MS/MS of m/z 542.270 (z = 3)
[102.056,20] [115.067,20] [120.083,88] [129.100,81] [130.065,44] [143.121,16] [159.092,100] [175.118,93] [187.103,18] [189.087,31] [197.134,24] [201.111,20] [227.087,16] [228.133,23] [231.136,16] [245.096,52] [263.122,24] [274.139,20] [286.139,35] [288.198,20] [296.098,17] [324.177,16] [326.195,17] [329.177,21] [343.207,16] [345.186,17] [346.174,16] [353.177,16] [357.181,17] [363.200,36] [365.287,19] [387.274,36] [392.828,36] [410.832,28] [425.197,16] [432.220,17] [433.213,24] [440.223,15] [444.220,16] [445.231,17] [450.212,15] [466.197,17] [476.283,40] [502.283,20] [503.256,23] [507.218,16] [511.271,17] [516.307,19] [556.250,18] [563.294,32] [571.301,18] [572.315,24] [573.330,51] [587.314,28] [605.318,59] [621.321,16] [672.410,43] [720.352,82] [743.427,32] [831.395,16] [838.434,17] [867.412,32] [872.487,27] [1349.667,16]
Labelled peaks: imm. W = 159.09, y1 = 175.12, imm. F = 120.08, y6 = 720.35, y5 = 605.32, y4 = 476.28, y3 = 363.20, y7 = 867.41, y5-18 = 587.31, b5 = 572.32, imm. E = 102.06, y3-18 = 345.19, y3-17 = 346.17, b7-18^2+ = 444.22
Matches:
1) KIDQSWFDEITSR (prob. 99%)
PTMs: none | Chemical formula: C72H109N19O24 | Explained intensity: 35% | Bonds covered: 7 of 12 | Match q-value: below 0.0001 | Source protein: ABC-type transporter, ATPase component (Cgl2553, Q8NMM0) | Organism: Corynebacterium glutamicum | Measured neutral mass: 1623.788 Da | Residues whose order the peaks leave open: K1-S5, T11-S12

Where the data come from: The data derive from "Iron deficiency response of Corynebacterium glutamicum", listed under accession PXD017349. This sample is of Corynebacterium glutamicum ATCC 13032 origin. Experimental condition: strain: ATCC 13032; genotype: wild type; material: cells; medium: glucose minimal medium; time: late exponential phase; treatment: regular iron; dose: 36 µM iron. Proteolysis: trypsin. MS used: TripleTOF 6600.